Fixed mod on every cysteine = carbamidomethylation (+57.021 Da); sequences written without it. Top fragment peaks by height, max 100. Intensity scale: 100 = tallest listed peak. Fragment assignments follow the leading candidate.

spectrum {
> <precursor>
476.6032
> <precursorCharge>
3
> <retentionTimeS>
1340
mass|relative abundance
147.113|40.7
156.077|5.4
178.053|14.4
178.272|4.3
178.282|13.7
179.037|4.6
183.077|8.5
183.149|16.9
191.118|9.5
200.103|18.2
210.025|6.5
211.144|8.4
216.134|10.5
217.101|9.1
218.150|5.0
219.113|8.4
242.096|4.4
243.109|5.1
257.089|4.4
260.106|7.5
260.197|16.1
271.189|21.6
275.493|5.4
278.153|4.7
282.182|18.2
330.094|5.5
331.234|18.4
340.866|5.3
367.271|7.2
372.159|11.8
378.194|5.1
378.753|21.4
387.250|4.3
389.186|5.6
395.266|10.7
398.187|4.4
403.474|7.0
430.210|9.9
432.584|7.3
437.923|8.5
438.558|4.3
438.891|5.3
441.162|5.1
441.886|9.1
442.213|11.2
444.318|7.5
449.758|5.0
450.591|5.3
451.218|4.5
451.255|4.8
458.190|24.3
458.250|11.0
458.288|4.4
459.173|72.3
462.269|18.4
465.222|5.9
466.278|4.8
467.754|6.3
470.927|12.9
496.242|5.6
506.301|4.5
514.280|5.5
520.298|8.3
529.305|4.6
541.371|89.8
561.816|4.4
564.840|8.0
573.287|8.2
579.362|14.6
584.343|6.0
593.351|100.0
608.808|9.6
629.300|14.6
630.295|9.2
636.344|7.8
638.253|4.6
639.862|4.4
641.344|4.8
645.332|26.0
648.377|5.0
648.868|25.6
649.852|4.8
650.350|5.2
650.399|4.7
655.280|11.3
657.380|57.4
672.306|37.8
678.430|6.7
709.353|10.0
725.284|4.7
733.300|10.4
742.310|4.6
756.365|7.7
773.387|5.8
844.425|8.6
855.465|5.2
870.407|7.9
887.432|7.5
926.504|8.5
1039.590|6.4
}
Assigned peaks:
* 147.11 = y1
* 260.20 = y2
* 331.23 = y3
* 444.32 = y4
* 541.37 = y5
* 271.19 = y5^2
* 378.75 = y7^2
* 564.84 = y10^2
* 593.35 = y11^2
* 657.38 = y12^2
* 243.11 = b2
* 672.31 = b6
* 887.43 = b8
* 641.34 = b12^2
* 584.34 = y11-H2O^2
* 648.38 = y12-H2O^2
* 648.87 = y12-NH3^2
* 655.28 = b6-NH3
* 742.31 = b7-NH3
* 870.41 = b8-NH3
* 470.93 = prec-NH3^3
* 183.15 = internal PI-CO
* 211.14 = internal PI
* 216.13 = internal SK
* 282.18 = internal PIA
* 395.27 = internal PIAL
Putative peptide: (carb)-AQGTRDSKPIALK (prob. 0.90)
Modifications: carbamylation on the N-terminus | Theoretical neutral mass: 1426.7892 Da | Precursor error: -1.0 ppm | Matched intensity: 47% | Neutral mass: 1426.788 Da

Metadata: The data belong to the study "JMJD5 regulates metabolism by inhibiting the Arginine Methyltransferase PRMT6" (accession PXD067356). The study covers Homo sapiens and Mus musculus. Recorded for this sample: genotype: JMJD5 catalytically dead mutant. Digestion protease: trypsin. Peptides were fragmented with HCD and the spectra were recorded on Orbitrap Fusion Lumos.